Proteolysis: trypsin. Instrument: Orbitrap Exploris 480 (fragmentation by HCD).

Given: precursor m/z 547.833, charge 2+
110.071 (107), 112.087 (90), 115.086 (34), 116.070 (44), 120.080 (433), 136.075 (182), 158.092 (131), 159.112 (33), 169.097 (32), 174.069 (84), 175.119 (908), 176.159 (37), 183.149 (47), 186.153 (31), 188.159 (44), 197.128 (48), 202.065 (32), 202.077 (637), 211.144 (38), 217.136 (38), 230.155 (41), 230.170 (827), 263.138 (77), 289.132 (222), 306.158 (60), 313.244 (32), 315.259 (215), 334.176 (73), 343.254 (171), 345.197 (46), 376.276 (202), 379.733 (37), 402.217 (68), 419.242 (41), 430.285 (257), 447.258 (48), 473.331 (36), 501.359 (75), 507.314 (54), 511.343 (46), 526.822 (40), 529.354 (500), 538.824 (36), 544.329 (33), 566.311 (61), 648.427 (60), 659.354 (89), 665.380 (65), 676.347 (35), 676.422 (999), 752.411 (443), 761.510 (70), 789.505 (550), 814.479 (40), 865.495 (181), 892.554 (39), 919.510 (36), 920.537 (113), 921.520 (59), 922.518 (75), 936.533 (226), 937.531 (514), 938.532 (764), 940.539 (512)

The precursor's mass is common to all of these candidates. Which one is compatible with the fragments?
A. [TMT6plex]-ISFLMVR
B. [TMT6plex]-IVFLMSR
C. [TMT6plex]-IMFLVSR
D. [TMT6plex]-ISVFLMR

Option D: [TMT6plex]-ISVFLMR. The matched b and y ions number 6 for A, 4 for B, 4 for C and 11 for D.

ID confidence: 99%
Matched peaks: y1+ 175.119; y2+ 306.158; y3+ 419.242; y4+ 566.311; y5+ 665.380; y6+ 752.411; b1+ 343.254; b2+ 430.285; b3+ 529.354; b4+ 676.422; b5+ 789.505; y1-NH3+ 158.092; y2-NH3+ 289.132; y3-NH3+ 402.217; b3-H2O+ 511.343; a1+ 315.259; a3+ 501.359; a4+ 648.427; a5+ 761.510; precursor-H2O++ 538.824; internal SVF 334.176; internal SVFL 447.258; R-NH3 immonium 112.087; F immonium 120.080; whole tag 230.170